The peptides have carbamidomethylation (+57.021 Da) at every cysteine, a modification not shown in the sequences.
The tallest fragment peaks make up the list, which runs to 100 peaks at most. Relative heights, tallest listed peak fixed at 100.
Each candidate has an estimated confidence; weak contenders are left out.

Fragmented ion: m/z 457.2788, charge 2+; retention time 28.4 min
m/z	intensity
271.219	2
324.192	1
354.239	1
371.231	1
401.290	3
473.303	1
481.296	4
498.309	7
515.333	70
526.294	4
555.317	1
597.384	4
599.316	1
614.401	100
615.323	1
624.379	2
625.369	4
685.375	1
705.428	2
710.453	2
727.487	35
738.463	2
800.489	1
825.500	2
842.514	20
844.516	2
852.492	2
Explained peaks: {"401.29": "y3 +LIR", "515.33": "y4 +N", "614.40": "y5 +V", "727.49": "y6 +I", "842.51": "y7 +D", "498.31": "y4-NH3", "710.45": "y6-NH3"}
Interpretation: ADIVNLIR
Probability: 99%
PTMs: none
Formula: C40H72N12O12
Calculated monoisotopic mass: 912.5393 Da
Cleavages seen: 5 of 7
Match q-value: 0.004
Precursor neutral mass: 912.543 Da

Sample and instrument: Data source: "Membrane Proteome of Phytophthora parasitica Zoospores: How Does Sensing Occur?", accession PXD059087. The sample is from Phytophthora nicotianae. Recorded for this sample: material: zoospore flagella membrane fraction; time: zoospore stage; medium: V8 liquid medium, then 2% water agar for 7 days, zoospores released in water; extract: membrane-enriched (Mem-PER), SDS-PAGE gel band in-gel tryptic digest. Peptides were generated by digestion with trypsin. Measurements were performed with timsTOF Pro as the instrument.